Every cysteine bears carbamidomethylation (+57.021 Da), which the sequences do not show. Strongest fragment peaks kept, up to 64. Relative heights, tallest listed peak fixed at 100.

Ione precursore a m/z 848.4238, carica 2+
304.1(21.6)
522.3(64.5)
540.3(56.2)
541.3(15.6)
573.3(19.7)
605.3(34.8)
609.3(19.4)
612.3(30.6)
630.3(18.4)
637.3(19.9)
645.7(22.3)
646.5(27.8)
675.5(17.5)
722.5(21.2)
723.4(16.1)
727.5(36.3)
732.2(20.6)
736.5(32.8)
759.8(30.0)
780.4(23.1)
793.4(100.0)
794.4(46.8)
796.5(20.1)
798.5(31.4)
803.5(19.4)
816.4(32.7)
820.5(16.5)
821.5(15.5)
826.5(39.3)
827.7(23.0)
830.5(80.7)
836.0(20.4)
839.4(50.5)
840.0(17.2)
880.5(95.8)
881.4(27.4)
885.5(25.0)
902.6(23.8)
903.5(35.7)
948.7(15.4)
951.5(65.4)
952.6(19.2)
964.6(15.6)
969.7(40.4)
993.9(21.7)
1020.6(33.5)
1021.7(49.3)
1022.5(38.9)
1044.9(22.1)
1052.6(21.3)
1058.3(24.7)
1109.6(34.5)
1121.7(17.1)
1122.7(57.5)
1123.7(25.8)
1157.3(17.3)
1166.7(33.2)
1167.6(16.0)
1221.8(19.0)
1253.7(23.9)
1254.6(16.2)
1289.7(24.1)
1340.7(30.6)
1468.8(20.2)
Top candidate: ELLSSGGTASGPVSFMR
ID confidence: near certain
PTMs: none
Elemental formula: C72H118N20O25S
Calculated monoisotopic mass: 1694.8298 Da
Matched intensity: 46%
Protein's organism: Cutibacterium granulosum
Precursor neutral mass: 1694.833 Da
Order not fixed by the main ion series: E1-L2, P12-V13, S14-R17
Matched peaks: y4 = 540.3, y6 = 736.5, y7 = 793.4, y8 = 880.5, y9 = 951.5, y10 = 1052.6, y11 = 1109.6, y12 = 1166.7, y13 = 1253.7, y14 = 1340.7, y15++ = 727.5, b9 = 816.4, b10 = 903.5, y4-H2O = 522.3, b9-H2O = 798.5, b10-H2O = 885.5, p-H2O++ = 839.4, y4 M+1 = 541.3, y7 M+1 = 794.4, y8 M+1 = 881.4, y9 M+1 = 952.6, y12 M+1 = 1167.6, y13 M+1 = 1254.6

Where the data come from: Sample organism: Cutibacterium granulosum DSM 20700. The digestion used trypsin. Acquisition details: instrument Orbitrap Fusion Lumos, fragmentation CID. Fragments were measured at unit resolution, so match them within 0.5 m/z.